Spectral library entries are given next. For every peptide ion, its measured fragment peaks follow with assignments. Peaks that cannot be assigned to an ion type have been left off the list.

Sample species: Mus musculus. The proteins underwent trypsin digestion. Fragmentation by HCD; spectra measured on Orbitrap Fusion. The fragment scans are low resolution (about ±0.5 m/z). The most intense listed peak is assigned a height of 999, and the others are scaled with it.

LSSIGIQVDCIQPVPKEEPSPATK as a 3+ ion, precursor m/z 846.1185
[129.14, 191] "y1-H2O"; [173.16, 220] "a2"; [201.13, 164] "b2"; [252.15, 131] "y5++"; [270.11, 348] "b3-H2O";
[288.13, 143] "b3"; [373.28, 149] "a4"; [383.29, 118] "b4-H2O"; [416.32, 152] "y4"; [440.23, 120] "b5-H2O";
[458.24, 119] "b5"; [600.31, 143] "y6"; [640.44, 115] "y12++"; [695.52, 108] "y13-H2O++"; [704.65, 93] "y13++";
[729.19, 134] "y7"; [798.44, 118] "b8"; [812.57, 171] "y15++"; [858.48, 114] "y8"; [870.20, 440] "y16++";
[919.72, 464] "y17++"; [983.74, 689] "y18++"; [1040.35, 246] "y19++"; [1068.83, 999] "y20++"; [1083.58, 438] "y10";
[1084.54, 256] "y10 M+1"; [1212.47, 96] "y23++"; [1279.66, 464] "y12"; [1280.71, 283] "y12 M+1"; [1390.78, 104] "y13-NH3";
[1391.62, 69] "y13-NH3 M+1"; [1407.77, 41] "y13"
Match confidence: 95%

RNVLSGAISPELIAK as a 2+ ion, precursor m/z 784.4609
[129.18, 999] "a1"; [147.13, 687] "y1"; [218.20, 629] "y2"; [331.30, 337] "y3"; [444.27, 270] "y4";
[670.55, 292] "y6"; [698.56, 268] "b7"; [775.43, 414] "p-H2O++"; [811.51, 394] "b8"; [898.59, 712] "b9";
[899.52, 424] "b9 M+1"; [1124.64, 672] "b11"; [1125.64, 373] "b11 M+1"; [1237.74, 461] "b12"; [1238.71, 322] "b12 M+1";
[1350.81, 294] "b13"; [1411.74, 43] "y14"; [1421.77, 121] "b14"
Match confidence: 99%

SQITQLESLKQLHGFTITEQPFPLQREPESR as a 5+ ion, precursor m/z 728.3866
[175.11, 47] "y1"; [199.09, 59] "b2-NH3"; [216.12, 418] "b2"; [262.19, 128] "y2"; [329.17, 54] "b3";
[488.22, 44] "y4"; [540.32, 22] "b5-H2O"; [556.52, 359] "y9++"; [678.58, 999] "y11++"; [742.37, 99] "y12++";
[857.51, 301] "y14++"; [964.71, 115] "y16++"; [990.24, 175] "y25+++"; [1027.82, 224] "y26+++"; [1066.70, 153] "y18++";
[1135.33, 62] "y19++"
Match confidence: 99%